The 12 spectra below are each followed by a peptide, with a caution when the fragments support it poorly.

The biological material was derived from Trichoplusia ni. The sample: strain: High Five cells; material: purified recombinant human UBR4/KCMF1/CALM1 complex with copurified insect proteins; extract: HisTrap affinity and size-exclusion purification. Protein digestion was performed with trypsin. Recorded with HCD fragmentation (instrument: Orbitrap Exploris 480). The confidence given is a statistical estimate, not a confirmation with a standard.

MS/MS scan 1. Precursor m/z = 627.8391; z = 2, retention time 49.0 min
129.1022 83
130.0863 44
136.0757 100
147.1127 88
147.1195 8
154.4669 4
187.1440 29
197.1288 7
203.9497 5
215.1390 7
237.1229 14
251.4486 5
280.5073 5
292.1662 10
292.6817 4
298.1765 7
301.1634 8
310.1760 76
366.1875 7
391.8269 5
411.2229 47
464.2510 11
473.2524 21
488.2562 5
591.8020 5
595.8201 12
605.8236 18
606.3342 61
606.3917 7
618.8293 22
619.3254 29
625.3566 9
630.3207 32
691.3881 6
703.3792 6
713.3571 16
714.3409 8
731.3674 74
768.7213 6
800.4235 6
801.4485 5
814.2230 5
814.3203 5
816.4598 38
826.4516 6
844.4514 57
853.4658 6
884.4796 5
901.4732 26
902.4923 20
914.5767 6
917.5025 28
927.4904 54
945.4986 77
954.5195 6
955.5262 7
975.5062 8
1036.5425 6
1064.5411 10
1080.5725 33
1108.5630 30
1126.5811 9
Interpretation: (+43.01)-TRTVETITYK
ID confidence: 75%
Next best: none of these (25%)
Assignments: y1-18 (129.10), y1-17 (130.09), imm Y (136.08), y1 (147.11), TI-28 internal (187.14), TI-18 internal (197.13), TI internal (215.14), y2-18 (292.17), b2 (301.16), y2 (310.18), b6^2 (366.19), y3 (411.22), b8-18^2 (464.25), b8^2 (473.25), parent-18^2 (618.83), parent-17^2 (619.33), y5 (625.36), b5 (630.32), b6-18 (713.36), b6-17 (714.34), b6 (731.37), a7 (816.46), b7 (844.45), y7 (853.47), a8 (917.50), b8-18 (927.49), b8 (945.50), y8 (954.52), y8 13C (955.53), a9 (1080.57), b9 (1108.56)

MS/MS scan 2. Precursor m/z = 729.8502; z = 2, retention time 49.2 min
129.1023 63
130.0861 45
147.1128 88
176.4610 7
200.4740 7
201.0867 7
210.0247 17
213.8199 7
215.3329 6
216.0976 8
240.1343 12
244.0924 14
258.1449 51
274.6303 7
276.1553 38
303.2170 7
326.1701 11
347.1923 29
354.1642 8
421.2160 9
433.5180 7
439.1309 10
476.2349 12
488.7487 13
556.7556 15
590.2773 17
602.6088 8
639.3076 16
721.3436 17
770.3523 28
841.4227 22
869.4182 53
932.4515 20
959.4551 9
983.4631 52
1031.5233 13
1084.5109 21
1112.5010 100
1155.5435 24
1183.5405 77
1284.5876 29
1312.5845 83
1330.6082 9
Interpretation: (-18.01)-EEIERMVNEAEK
ID confidence: 75%
Next best: none of these (25%)
Assignments: y1-18 (129.10), y1-17 (130.09), y1 (147.11), EA internal (201.09), NE-28 internal (216.10), NE internal (244.09), y2-18 (258.14), y2 (276.16), a3 (326.17), y3 (347.19), b3 (354.16), y4 (476.23), y8^2 (488.75), b9^2 (556.76), y5 (590.28), b5 (639.31), b6 (770.35), a7 (841.42), b7 (869.42), y8-17 (959.46), b8 (983.46), a9 (1084.51), b9 (1112.50), a10 (1155.54), b10 (1183.54), a11 (1284.59), b11 (1312.58)

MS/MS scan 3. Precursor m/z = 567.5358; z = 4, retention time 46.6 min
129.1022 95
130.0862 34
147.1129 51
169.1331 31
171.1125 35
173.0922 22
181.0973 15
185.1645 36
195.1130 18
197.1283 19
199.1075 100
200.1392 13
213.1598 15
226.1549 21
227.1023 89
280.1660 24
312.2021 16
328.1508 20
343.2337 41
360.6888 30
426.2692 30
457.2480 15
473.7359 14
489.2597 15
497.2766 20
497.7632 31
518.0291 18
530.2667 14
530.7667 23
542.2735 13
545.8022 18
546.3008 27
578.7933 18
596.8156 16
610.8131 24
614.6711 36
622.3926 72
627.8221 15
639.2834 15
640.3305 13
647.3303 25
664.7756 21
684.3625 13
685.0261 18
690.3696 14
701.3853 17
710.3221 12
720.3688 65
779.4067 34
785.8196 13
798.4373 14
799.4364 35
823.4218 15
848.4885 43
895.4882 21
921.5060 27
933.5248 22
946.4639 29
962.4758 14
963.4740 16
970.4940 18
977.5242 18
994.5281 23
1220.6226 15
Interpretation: TPEPVAKDEPKEPEPVT(+79.97)PVK
ID confidence: 90%
Next best: none found
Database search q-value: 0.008
Assignments: y1-18 (129.10), y1-17 (130.09), y1 (147.11), PV-28 internal (169.13), a2 (171.11), b2-18 (181.10), PV internal (197.13), b2 (199.11), AK internal (200.14), PK internal (226.15), PE internal (227.10), b3 (328.15), y3 (343.23), y6^2 (360.69), y4-98 (426.27), y8^2 (473.74), y19^4 (542.27), b11^2 (596.82), y6-98 (622.39), PVAKDE internal (640.33), y17^3 (647.33), y6 (720.37), y8-98 (848.49), y17-98^2 (921.51), y8 (946.46), y17^2 (970.49), y9-98 (977.52)

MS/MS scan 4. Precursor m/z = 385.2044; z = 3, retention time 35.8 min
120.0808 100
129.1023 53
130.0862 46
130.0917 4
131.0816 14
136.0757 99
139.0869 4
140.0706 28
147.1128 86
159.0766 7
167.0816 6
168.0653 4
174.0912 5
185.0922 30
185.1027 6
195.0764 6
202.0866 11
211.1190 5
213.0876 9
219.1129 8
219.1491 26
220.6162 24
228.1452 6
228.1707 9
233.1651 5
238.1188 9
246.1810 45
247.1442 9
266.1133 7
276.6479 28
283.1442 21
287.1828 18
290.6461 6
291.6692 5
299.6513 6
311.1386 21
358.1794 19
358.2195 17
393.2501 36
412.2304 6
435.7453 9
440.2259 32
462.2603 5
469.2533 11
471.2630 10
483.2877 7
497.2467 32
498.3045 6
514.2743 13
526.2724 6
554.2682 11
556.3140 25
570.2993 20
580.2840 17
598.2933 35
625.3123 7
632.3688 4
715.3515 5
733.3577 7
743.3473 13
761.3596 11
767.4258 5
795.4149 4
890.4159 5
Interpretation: (-18.01)-ETARGTYFVK
ID confidence: 70%
Next best: none of these (30%)
Assignments: imm F (120.08), y1-18 (129.10), y1-17 (130.09), GT-28 internal (131.08), imm Y (136.08), y1 (147.11), GT internal (159.08), a2 (185.09), b2-18 (195.08), b2 (213.09), FV-28 internal (219.15), b4^2 (220.62), AR internal (228.15), y2-18 (228.17), y2 (246.18), FV internal (247.14), b3-18 (266.11), YF-28 internal (283.14), b6-18^2 (290.65), b6^2 (299.65), YF internal (311.14), y3 (393.25), a4 (412.23), y7^2 (435.75), b4 (440.23), y8-18^2 (462.26), a5 (469.25), y8^2 (471.26), b5 (497.25), y4 (556.31), a6 (570.30), b6-18 (580.28), b6 (598.29), a7 (733.36), b7-18 (743.35), b7 (761.36), b8-18 (890.42)

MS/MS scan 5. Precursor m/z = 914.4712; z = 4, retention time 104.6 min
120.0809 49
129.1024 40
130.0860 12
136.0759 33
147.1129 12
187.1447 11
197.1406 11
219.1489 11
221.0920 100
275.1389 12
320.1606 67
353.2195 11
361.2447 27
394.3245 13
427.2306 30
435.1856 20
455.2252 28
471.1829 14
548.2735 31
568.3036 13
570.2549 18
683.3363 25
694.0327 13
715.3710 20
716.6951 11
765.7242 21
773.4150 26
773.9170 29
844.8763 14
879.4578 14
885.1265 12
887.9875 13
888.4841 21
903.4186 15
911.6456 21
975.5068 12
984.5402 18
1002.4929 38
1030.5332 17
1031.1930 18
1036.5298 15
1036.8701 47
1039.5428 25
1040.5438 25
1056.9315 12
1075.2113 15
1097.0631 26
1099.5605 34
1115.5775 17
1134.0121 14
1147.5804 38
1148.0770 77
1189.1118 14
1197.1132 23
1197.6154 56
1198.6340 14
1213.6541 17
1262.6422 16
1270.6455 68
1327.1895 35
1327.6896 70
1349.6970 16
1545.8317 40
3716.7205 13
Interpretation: YGVIDPSNGVIFVTDTSDTKPVHIDEN(-17.03)NGLITIK
ID confidence: 35%
Next best: YGVIDPSNGVIFVTDTSDTKPVHIDENN(-17.03)GLITIK (35%); none of these (30%)
Assignments, taking the likeliest candidate: imm F (120.08), y1-18 (129.10), y1-17 (130.09), imm Y (136.08), y1 (147.11), b2 (221.09), b3 (320.16), y3 (361.24), PSNGV internal (455.23), b5 (548.27), y14^2 (773.42), y14^2 13C (773.92), y24^3 (885.13), y16^2 (887.99), y16^2 13C (888.48), b9 (903.42), y9 (984.54), b10 (1002.49), y19-18^2 (1030.53), y29^3 (1036.53), y29^3 13C (1036.87), y19^2 (1039.54), y20^2 (1097.06), y10 (1099.56), b11 (1115.58), y21^2 (1147.58), y21^2 13C (1148.08), y22^2 (1197.11), y22^2 13C (1197.62), b12 (1262.64), y23^2 (1270.65), y24^2 (1327.19), y24^2 13C (1327.69), y12 (1349.70), y14 (1545.83)

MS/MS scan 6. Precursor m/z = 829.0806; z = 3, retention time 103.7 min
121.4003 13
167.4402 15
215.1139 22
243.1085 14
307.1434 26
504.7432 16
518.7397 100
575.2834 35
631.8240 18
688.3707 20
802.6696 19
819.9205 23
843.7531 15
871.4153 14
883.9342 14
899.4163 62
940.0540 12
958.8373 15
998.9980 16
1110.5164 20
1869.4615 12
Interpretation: (+57.02)-RC(+57.02)GPNSGLHIIIFDEIDAIC(+57.02)K
ID confidence: 30%
Next best: none of these (70%)
Assignments: y2 (307.14), b9^2 (518.74), b10^2 (575.28), b11^2 (631.82), b12^2 (688.37), a8 (871.42), b15^2 (883.93), b8 (899.42), y9 (1110.52)

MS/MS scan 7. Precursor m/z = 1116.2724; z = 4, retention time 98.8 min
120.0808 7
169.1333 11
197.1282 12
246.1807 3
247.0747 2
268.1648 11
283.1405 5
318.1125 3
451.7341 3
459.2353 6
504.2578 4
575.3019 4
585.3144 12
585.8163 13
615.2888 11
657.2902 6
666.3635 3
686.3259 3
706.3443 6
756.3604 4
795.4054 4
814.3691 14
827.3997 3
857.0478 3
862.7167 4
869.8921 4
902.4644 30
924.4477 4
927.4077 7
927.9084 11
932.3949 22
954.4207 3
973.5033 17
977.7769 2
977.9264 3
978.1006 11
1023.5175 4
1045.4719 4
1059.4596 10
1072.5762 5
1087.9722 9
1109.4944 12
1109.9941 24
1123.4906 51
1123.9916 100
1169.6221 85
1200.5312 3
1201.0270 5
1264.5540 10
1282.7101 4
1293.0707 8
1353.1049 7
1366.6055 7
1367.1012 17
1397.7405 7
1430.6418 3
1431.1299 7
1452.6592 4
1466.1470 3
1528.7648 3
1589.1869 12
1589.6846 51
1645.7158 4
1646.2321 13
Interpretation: SREQTPDERYQGYQDTYGAPGQGFQAMDIPVAPVMAEEVK isolated at M+3
ID confidence: 98%
Next best: none found
Assignments: imm F (120.08), PV-28 internal (169.13), PV internal (197.13), y2 (246.18), MD internal (247.07), PVA internal (268.16), PGQ internal (283.14), AMD internal (318.11), y8^2 (451.73), y5 (575.30), y11^2 (585.31), y11^2 13C (585.82), PGQGFQ internal (615.29), PVMAEE internal (657.29), y6 (706.34), b7 (814.37), b14^2 (869.89), y8 (902.46), b15^2 (927.41), b15^2 13C (927.91), y9 (973.50), b26^3 (977.78), b16^2 (977.93), b17^2 (1059.46), y10 (1072.58), b18^2 (1087.97), b19^2 (1123.49), b19^2 13C (1123.99), y11 (1169.62), b21^2 (1200.53), b21^2 13C (1201.03), b22^2 (1264.55), y12 (1282.71), b23^2 (1293.07), b24^2 (1366.61), b24^2 13C (1367.10), y13 (1397.74), b25^2 (1430.64), b26^2 (1466.15), y14 (1528.76), b28^2 (1589.19), b28^2 13C (1589.68), b29^2 (1645.72)

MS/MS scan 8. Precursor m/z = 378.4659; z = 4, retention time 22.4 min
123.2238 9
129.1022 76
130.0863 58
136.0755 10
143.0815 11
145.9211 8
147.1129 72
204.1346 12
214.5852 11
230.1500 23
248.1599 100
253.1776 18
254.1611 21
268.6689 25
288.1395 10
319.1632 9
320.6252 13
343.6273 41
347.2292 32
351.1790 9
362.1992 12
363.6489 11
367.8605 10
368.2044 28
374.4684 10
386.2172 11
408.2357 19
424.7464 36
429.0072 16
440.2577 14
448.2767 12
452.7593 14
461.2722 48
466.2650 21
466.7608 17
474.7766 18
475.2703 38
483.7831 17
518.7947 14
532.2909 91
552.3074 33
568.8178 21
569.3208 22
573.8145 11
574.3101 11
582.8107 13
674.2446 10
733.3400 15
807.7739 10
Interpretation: RPNT(-18.01)IRAGTNTVTK
ID confidence: 80%
Next best: none of these (20%)
Assignments: y1-18 (129.10), y1-17 (130.09), y1 (147.11), y2-18 (230.15), y2 (248.16), b2 (254.16), y3 (347.23), b3-17 (351.18), b3 (368.20), RAGT internal (386.22), b8^2 (424.75), y4 (448.28), b9-18^2 (466.27), b9-17^2 (466.76), b9^2 (475.27), b10^2 (532.29), b11-18^2 (573.81), b11^2 (582.81)

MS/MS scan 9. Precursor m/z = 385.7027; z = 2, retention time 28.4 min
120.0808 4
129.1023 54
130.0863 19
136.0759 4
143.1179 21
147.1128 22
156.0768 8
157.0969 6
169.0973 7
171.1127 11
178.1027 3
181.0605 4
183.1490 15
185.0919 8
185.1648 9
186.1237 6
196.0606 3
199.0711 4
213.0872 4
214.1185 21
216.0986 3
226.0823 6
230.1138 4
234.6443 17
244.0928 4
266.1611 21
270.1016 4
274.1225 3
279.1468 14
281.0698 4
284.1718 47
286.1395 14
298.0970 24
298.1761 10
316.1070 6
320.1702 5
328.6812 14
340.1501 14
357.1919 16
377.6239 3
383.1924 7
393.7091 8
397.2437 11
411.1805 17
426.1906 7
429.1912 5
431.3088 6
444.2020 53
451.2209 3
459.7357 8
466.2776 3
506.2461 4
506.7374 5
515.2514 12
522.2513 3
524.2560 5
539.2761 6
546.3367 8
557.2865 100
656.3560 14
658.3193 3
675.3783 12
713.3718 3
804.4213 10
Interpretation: GGVLC(+57.02)HK
ID confidence: 99%
Next best: none found
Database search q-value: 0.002
Cleavage: one end was not made by the enzyme
Assignments: y1-18 (129.10), y1-17 (130.09), y1 (147.11), GV internal (157.10), a3 (186.12), b3 (214.12), y2-18 (266.16), C(+57.02)H-28 internal (270.10), LC(+57.02) internal (274.12), y4^2 (279.15), y2 (284.17), C(+57.02)H internal (298.10), y5-17^2 (320.17), y5^2 (328.68), y6^2 (357.19), LC(+57.02)H internal (411.18), y3-18 (426.19), y3 (444.20), y4-18 (539.28), y4 (557.29), y5 (656.36), y6 (713.37)

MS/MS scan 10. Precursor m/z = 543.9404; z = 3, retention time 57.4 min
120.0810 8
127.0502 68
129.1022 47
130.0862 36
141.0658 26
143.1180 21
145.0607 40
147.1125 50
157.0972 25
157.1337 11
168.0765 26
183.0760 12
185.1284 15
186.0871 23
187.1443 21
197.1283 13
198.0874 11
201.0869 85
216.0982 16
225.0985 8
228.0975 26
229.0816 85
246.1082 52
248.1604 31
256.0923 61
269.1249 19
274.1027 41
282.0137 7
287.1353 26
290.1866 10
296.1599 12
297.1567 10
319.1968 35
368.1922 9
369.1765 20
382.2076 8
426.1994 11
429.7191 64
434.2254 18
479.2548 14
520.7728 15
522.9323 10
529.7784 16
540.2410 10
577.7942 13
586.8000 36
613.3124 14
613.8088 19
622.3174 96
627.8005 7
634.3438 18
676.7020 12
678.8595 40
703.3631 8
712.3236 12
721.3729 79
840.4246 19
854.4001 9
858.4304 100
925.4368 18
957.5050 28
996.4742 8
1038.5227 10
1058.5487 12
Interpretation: (+57.02)-DTLANTVHSTVDATK
ID confidence: 65%
Next best: D(+57.02)TLANTVHSTVDATK (5%); none of these (30%)
Assignments, taking the likeliest candidate: y1-18 (129.10), y1-17 (130.09), a1 (145.06), y1 (147.11), LA-28 internal (157.13), LA internal (185.13), AN internal (186.09), NT-18 internal (198.09), NT internal (216.10), HS internal (225.10), a2 (246.11), y2 (248.16), b2-18 (256.09), ANT-18 internal (269.12), b2 (274.10), ANT internal (287.14), y3 (319.20), b3-18 (369.18), y8^2 (429.72), y4 (434.23), y9^2 (479.25), y10-18^2 (520.77), y10^2 (529.78), y11-18^2 (577.79), y11^2 (586.80), y12-18^2 (613.31), y12-17^2 (613.81), y12^2 (622.32), y6 (634.34), y13^2 (678.86), y7-18 (703.36), y7 (721.37), y8-18 (840.42), y8 (858.43), y9 (957.51), b9 (996.47), y10 (1058.55)

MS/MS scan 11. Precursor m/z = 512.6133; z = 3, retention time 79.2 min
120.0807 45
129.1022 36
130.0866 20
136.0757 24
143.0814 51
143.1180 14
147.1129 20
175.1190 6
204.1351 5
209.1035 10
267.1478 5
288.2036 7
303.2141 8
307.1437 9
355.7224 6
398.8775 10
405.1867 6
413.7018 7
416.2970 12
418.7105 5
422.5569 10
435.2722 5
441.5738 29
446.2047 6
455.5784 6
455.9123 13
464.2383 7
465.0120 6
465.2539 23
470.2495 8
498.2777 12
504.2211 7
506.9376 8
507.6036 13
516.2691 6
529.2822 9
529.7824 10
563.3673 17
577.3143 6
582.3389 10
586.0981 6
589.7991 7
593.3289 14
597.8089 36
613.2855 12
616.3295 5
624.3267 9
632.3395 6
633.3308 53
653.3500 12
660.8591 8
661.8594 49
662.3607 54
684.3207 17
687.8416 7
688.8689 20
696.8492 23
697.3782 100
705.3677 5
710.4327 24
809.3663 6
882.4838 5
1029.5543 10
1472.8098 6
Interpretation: (+43.01)-VAHRFGDFFIRK
ID confidence: 80%
Next best: none of these (20%)
Assignments: imm F (120.08), y1-18 (129.10), y1-17 (130.09), b1 (143.08), y1 (147.11), AH internal (209.10), y2 (303.21), y5^2 (355.72), b7-17^2 (405.19), b7^2 (413.70), y3 (416.30), y10^3 (441.57), y11^3 (465.25), parent-17^3 (506.94), y4 (563.37), y9^2 (593.33), y10-17^2 (653.35), y10^2 (661.86), y10^2 13C (662.36), y11-17^2 (688.87), y11^2 (697.38), y5 (710.43), b7-17 (809.37), y7 (882.48), y8 (1029.55)

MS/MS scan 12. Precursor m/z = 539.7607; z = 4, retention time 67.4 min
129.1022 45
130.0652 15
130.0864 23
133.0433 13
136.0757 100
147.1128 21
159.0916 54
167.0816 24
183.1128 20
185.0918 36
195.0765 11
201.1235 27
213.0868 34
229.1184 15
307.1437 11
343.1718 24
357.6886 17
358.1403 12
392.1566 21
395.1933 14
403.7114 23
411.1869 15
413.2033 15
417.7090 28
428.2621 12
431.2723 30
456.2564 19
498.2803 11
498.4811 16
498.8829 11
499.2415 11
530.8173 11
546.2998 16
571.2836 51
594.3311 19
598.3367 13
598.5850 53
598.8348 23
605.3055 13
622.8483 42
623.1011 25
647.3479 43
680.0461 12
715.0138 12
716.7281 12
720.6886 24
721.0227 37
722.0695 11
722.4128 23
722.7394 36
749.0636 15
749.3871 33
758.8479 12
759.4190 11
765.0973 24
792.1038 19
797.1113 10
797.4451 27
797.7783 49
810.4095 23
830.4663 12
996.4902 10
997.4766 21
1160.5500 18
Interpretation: REGIDPS(-18.01)PYYWYTDQRK
ID confidence: 85%
Next best: none of these (15%)
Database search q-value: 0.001
Assignments: y1-18 (129.10), y1-17 (130.09), imm Y (136.08), y1 (147.11), imm W (159.09), b3 (343.17), IDPS(-18.01) internal (395.19), b8^2 (417.71), a4 (428.26), y3 (431.27), b4 (456.26), b9^2 (499.24), y4 (546.30), b5 (571.28), y5 (647.35), y6 (810.41), y7 (996.49), b9 (997.48)